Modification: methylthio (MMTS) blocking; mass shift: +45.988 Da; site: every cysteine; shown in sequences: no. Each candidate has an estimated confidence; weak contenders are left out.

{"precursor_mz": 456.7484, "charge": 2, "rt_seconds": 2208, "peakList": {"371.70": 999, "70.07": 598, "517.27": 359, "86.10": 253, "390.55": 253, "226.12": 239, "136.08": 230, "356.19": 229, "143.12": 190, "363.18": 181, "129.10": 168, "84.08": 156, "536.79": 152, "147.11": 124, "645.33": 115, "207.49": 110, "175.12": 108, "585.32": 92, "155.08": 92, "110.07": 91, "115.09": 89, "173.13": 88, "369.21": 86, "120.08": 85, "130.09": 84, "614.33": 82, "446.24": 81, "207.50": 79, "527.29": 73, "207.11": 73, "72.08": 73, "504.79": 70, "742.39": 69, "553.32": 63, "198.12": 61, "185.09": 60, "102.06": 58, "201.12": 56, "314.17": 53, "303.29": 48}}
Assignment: GLPQASPSR (prob. 0.99)
Mods: none | Chemical formula: C38H65N13O13 | Precursor mass error: -0.3 ppm | Bond coverage: 5 of 8 | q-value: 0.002 | Protein match: Enhancer of mRNA-decapping protein 4 (Edc4, Q3UJB9) | Precursor neutral mass: 911.482 Da | Termini: one end was not made by the enzyme
What each peak is: 70.07: imm P; 86.10: imm L/I; 143.12: a2; 175.12: y1; 185.09: SP internal; 198.12: PQ-CO internal; 226.12: PQ internal; 314.17: y6-H2O++; 363.18: y7-NH3++; 371.70: y7++; 446.24: y4; 517.27: y5; 645.33: y6; 742.39: y7

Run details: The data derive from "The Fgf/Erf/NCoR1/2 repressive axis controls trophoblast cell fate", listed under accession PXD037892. Species sampled: Mus musculus. Experimental condition: strain: TSGFP trophoblast stem cell line; material: trophoblast stem cells; genotype: Tbl1x-3xFlag overexpression; treatment: PD0325901; dose: 3 µM; extract: anti-FLAG co-immunoprecipitation of nuclear extract, on-bead digest; method: Q Exactive HF. The protease used was trypsin. Fragmentation: HCD.